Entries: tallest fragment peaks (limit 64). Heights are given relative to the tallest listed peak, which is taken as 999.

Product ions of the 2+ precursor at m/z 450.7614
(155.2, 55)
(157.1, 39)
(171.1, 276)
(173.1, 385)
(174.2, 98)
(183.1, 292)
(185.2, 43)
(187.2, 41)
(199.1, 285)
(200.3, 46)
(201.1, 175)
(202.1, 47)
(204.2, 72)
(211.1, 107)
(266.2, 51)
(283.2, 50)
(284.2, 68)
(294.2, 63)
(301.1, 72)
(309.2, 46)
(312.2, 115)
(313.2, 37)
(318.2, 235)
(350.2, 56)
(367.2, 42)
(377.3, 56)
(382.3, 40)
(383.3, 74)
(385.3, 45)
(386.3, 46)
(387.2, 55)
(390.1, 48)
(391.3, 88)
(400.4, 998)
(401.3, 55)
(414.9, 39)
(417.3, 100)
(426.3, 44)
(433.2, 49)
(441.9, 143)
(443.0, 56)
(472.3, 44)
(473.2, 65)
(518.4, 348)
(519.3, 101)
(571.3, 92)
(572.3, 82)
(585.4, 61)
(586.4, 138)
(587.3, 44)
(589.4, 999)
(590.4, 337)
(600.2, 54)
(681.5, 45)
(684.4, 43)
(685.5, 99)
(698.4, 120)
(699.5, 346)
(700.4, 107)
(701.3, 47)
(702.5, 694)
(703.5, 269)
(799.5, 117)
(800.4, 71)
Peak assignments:
y(2) 204.2
y(3) 318.2
y(4) 417.3
y(5) 518.4
y(6) 589.4
y(7) 702.5
y(8) 799.5
y(8)^2+ 400.4
b(2) 199.1
b(3) 312.2
b(4) 383.3
y(2)-NH3 187.2
y(6)-H2O 571.3
y(7)-H2O 684.4
y(7)-NH3 685.5
y(8)-H2O^2+ 391.3
b(3)-H2O 294.2
a(2) 171.1
a(3) 284.2
prec-H2O^2+ 441.9
y(5) iso1 519.3
y(6) iso1 590.4
y(7) iso1 703.5
y(8) iso1 800.4
Sequence: TPLATVNGK
Estimated probability: 0.99
Close rivals: none found
Mods: none
Molecular formula: C39H69N11O13
Monoisotopic mass: 899.5076 Da
Precursor mass error: +0.7 ppm
Matched intensity: 63%
Bonds covered: 7 of 8
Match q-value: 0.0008

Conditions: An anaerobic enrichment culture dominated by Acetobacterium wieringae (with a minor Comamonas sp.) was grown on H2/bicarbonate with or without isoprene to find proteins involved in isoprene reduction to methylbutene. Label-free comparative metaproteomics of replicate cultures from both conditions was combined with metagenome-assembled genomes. Experimental condition: organism: enrichment culture (Acetobacterium wieringae and Comamonas sp.); material: cells; medium: H2/bicarbonate minimal medium; treatment: isoprene; time: 10 days. The protein sample was treated with trypsin for digestion. These are HCD spectra acquired on Orbitrap Fusion Lumos. The fragment scans are low resolution (about ±0.5 m/z).